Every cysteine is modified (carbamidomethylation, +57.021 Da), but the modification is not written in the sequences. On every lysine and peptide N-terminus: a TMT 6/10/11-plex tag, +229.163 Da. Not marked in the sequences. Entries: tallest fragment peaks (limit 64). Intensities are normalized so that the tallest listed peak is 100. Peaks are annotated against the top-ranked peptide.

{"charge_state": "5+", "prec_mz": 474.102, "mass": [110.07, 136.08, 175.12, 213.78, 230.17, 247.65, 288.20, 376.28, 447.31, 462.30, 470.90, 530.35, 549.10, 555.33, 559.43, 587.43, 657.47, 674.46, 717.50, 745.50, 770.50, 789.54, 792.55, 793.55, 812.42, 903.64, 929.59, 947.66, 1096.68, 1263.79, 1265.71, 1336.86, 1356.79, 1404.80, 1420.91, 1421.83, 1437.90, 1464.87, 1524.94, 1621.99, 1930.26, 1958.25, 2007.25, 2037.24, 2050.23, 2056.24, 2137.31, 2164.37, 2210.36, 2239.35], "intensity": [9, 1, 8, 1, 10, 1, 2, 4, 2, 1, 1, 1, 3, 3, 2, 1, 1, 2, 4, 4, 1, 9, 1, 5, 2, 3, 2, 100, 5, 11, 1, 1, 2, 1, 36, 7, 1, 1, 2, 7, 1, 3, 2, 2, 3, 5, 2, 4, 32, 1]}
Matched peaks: imm(H) at 110.07 | y1+ at 175.12 | tag ion at 230.17 | a1+ at 559.43 | b1+ at 587.43 | b2+ at 674.46 | a3+ at 717.50 | b3+ at 745.50 | b5+ at 929.59 | b13++ at 1096.68 | y8+ at 1336.86 | y9+ at 1437.90 | y10+ at 1524.94 | y11+ at 1621.99 | a11+ at 1930.26 | b11+ at 1958.25
ID: KSAPSTGGVKKPHR
Assignment confidence: 0.99
PTMs: only the fixed ones
Formula: C94[13C]16H188N26[15N]4O26
Cleavages seen: 8 of 13
Order not fixed by the main ion series: G7-K11, P12-H13

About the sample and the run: The sample was taken from Homo sapiens. Sample details: material: esophageal biopsy; multiplexed: Barrett's esophagus, paired adjacent normal and non-Barrett's control biopsies. Enzyme: trypsin. The mass spectrometer used for acquisition was Q Exactive HF-X. Where isotope peaks gave a fragment's charge, it was converted to its singly charged m/z.